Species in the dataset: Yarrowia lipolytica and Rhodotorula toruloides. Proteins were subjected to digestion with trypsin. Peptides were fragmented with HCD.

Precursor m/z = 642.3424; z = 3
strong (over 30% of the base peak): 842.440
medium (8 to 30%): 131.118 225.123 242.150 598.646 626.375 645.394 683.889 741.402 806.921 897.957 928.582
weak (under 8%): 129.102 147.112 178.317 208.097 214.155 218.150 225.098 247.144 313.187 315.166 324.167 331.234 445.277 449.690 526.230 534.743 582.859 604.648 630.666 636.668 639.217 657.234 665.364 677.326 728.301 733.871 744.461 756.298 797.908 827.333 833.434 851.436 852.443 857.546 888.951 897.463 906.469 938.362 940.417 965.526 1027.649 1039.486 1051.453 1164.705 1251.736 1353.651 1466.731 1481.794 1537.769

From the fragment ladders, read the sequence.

With m/z 642.3424 and charge 3+, the precursor has a neutral mass of 1924.005 Da.

y ions read from the C-terminal end; the starting point is water plus a proton (19.018):
y1 147.112: +128.094 = K
y2 218.150: +71.038 = A
y3 331.234: +113.084 = L/I
y4 445.277: +114.043 = N
y6 645.394: +200.117 = a gap, perhaps L/I + S, or T + V
y7 744.461: +99.067 = V
y8 857.546: +113.085 = L/I
y9 928.582: +71.036 = A
y10 1027.649: +99.067 = V
y11 1164.705: +137.056 = H
y12 1251.736: +87.031 = S
y14 1481.794: +230.058 = a gap consistent with D + D
Spacing between the final y ion and MH+: 443.22 = a gap of unknown composition

The b ions, taken from the N-terminus, build up from a proton (1.007):
b2 242.150: +241.143 = a gap, perhaps L/I + Q
b3 313.187: +71.037 = A

Given the precursor mass, the b ion at 313.187 and the y ion at 1481.794 break bonds that are 131.04 apart: M

Putting the steps together: [241.143 Da]AM[230.058 Da]SHVALV[200.117 Da]NLAK. This is not a full sequence. L is written for L/I.

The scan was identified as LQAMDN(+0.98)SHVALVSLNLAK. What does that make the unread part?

LQ accounts for the 241.143 gap (calc. 241.143).
DN(+0.98) accounts for the 230.058 gap (calc. 230.054).
SL accounts for the 200.117 gap (calc. 200.116).
The whole peptide comes to 1924.009 Da, against 1924.005 measured.

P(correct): 0.99
Annotation:
m/z 147.112: y1
m/z 218.150: y2
m/z 331.234: y3
m/z 445.277: y4
m/z 645.394: y6
m/z 744.461: y7
m/z 857.546: y8
m/z 928.582: y9
m/z 1027.649: y10
m/z 1164.705: y11
m/z 582.859: y11^2
m/z 1251.736: y12
m/z 626.375: y12^2
m/z 683.889: y13^2
m/z 1481.794: y14
m/z 741.402: y14^2
m/z 806.921: y15^2
m/z 842.440: y16^2
m/z 906.469: y17^2
m/z 604.648: y17^3
m/z 242.150: b2
m/z 313.187: b3
m/z 449.690: b8^2
m/z 534.743: b10^2
m/z 129.102: y1-H2O
m/z 833.434: y16-H2O^2
m/z 897.463: y17-H2O^2
m/z 897.957: y17-NH3^2
m/z 225.123: b2-NH3
m/z 1051.453: b10-NH3
m/z 526.230: b10-NH3^2
m/z 214.155: a2
m/z 636.668: precursor-NH3^3
m/z 225.098: internal SH
m/z 315.166: internal SLN
m/z 324.167: internal SHV